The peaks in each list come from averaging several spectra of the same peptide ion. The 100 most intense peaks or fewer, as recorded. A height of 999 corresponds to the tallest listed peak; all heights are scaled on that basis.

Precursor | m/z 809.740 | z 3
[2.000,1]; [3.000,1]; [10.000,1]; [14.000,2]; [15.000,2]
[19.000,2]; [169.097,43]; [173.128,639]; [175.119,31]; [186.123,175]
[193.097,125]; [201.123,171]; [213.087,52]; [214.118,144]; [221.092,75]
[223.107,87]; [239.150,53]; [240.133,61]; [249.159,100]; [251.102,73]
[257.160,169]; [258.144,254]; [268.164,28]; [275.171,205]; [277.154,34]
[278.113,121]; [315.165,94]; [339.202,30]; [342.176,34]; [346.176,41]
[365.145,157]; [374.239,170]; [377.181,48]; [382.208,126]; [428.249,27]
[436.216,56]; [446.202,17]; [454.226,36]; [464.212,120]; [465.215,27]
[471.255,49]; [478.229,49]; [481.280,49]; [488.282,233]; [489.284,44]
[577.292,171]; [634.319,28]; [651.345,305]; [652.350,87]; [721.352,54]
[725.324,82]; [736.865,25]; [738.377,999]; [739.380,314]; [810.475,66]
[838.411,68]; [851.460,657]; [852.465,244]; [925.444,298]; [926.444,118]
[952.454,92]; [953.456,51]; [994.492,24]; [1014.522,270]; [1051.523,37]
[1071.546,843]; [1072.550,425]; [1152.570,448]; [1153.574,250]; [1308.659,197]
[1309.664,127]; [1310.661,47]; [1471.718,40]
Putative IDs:
#1 S(cam)INLMEMPGLNVGYLSYNVQK: 90%
Elemental formula: C107H171N27O33S2; Monoisotopic mass: 2426.1974 Da; Explained intensity: 76%; Bonds covered: 9 of 20; Species: Escherichia coli
Peak identities:
m/z 738.377: y6
m/z 1071.546: y9
m/z 851.460: y7
m/z 173.128: int LS-CO
m/z 1072.550: y9 isotope
m/z 739.380: y6 isotope
m/z 651.345: y5
m/z 1014.522: y8
m/z 258.144: b2
m/z 852.465: y7 isotope
m/z 488.282: y4
m/z 275.171: y2
m/z 186.123: int NV-CO
m/z 577.292: y10-NH3^2+
m/z 201.123: int LS
m/z 374.239: y3
m/z 257.160: y2-H2O
m/z 365.145: int SYN
m/z 214.118: int NV
m/z 382.208: int PGLN
m/z 193.097: int GY-CO
m/z 278.113: int YN
m/z 464.212: int SYNV
m/z 249.159: int YL-CO
m/z 652.350: y5 isotope
m/z 223.107: int SY-CO
m/z 221.092: int GY
m/z 251.102: int SY
m/z 240.133: b2-H2O
m/z 721.352: y6-NH3
m/z 478.229: int LSYN
m/z 481.280: int PGLNV
m/z 471.255: y4-NH3
m/z 377.181: int YNV
m/z 489.284: y4 isotope
m/z 277.154: int YL
m/z 342.176: int NVQ
m/z 634.319: y5-NH3
m/z 268.164: int PGL
m/z 465.215: int SYNV isotope

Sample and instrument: The origin of the sample is Escherichia coli. Fragment ions were generated by HCD.